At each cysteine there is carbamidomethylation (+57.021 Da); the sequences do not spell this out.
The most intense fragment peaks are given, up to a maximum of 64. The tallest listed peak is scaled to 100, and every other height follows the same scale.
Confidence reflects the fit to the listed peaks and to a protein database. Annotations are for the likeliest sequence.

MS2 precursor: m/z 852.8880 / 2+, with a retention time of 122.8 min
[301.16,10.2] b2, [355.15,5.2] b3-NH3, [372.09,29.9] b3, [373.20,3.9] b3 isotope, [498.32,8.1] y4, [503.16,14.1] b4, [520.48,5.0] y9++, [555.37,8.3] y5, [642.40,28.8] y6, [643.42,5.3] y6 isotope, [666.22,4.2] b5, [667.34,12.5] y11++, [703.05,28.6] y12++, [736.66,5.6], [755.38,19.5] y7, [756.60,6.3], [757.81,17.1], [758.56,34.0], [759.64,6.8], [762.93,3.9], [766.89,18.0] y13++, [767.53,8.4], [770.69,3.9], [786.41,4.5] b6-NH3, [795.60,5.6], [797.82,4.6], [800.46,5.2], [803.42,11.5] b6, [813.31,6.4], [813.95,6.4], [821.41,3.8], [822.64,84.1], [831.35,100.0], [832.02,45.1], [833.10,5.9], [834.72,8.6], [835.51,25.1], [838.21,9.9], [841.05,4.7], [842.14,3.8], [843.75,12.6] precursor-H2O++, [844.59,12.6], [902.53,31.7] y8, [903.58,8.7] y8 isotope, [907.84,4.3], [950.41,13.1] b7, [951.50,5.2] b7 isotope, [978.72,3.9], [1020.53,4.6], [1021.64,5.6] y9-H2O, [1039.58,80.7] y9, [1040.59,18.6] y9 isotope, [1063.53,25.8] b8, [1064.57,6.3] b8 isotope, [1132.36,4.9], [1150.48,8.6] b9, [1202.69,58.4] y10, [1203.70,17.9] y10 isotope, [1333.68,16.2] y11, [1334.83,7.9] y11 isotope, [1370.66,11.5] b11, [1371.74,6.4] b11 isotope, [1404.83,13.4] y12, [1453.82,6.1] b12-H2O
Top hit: (carb)-EQAMYHFLSGYTSK
Match probability: 90%
Next best: nothing close
PTMs: carbamylation on the N-terminus | Elemental formula: C76H109N19O24S | Stretches of unproven order: T12-K14

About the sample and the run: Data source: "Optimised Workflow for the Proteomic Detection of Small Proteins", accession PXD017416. Species of origin: Bacillus subtilis subsp. subtilis str. 168. Sample conditions: strain: 168 trp+; material: cells; extract: Lys-C digest; method: LTQ Orbitrap Elite, CID. Fragmentation technique: CID. Fragment tolerance: 0.5 m/z.